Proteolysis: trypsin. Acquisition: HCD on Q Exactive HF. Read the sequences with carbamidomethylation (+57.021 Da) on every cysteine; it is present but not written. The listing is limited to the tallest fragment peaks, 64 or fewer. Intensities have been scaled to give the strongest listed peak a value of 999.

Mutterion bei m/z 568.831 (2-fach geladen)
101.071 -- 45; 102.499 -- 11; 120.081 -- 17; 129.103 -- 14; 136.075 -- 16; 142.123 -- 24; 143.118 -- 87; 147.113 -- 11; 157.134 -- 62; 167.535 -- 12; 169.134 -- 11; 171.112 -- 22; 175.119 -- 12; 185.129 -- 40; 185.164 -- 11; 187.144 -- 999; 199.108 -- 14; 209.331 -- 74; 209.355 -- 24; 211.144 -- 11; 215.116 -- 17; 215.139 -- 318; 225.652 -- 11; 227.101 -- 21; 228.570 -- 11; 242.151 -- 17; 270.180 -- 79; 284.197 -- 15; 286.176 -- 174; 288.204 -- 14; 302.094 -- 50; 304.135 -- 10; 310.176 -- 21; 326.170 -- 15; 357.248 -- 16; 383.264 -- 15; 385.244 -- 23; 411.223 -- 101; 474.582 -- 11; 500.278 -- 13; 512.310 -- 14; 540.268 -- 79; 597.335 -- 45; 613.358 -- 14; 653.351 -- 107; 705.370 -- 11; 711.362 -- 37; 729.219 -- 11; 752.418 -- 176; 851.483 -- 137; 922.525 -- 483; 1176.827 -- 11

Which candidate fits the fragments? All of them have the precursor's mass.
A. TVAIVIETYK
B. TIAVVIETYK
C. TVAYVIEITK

The peptide is TIAVVIETYK (B).

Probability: 99%
Peak annotations: 129.103 = y1-H2O | 136.075 = Y immonium | 143.118 = internal-AV-CO | 147.113 = y1 | 157.134 = internal-IA-CO | 171.112 = internal-AV | 185.129 = internal-IA | 187.144 = a2 | 215.139 = b2 | 270.180 = internal-AVV | 284.197 = internal-IAV | 286.176 = b3 | 310.176 = y2 | 357.248 = a4 | 383.264 = internal-IAVV | 385.244 = b4 | 411.223 = y3 | 540.268 = y4 | 653.351 = y5 | 752.418 = y6 | 851.483 = y7 | 922.525 = y8